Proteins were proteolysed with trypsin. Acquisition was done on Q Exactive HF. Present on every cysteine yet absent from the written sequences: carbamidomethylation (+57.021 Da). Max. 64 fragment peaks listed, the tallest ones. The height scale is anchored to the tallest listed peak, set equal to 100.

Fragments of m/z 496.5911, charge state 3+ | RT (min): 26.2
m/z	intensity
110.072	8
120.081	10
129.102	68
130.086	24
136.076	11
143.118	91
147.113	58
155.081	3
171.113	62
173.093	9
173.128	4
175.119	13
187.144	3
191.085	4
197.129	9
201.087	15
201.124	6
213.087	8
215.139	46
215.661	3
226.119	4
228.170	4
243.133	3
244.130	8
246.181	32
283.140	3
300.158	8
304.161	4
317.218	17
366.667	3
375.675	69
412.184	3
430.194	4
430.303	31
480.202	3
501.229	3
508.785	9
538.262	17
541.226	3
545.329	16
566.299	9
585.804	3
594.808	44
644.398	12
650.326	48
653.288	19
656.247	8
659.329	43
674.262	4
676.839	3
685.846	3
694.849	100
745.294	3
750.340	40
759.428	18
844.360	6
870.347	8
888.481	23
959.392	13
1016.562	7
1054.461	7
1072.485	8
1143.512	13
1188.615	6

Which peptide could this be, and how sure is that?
{"VAEGDKEDVDLAVK": "99%"}

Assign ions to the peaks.
129.102 [y1-18], 130.086 [y1-17], 143.118 [a2], 147.113 [y1], 171.113 [b2], 173.093 [AE-28 internal], 201.087 [AE internal], 228.170 [y2-18], 244.130 [DK internal], 246.181 [y2], 300.158 [b3], 317.218 [y3], 430.194 [EGDK internal], 430.303 [y4], 508.785 [y9^2+], 545.329 [y5], 566.299 [y10^2+], 585.804 [y11-18^2+], 594.808 [y11^2+], 644.398 [y6], 650.326 [y12-18^2+], 659.329 [y12^2+], 685.846 [y13-18^2+], 694.849 [y13^2+], 759.428 [y7], 1016.562 [y9], 1188.615 [y11]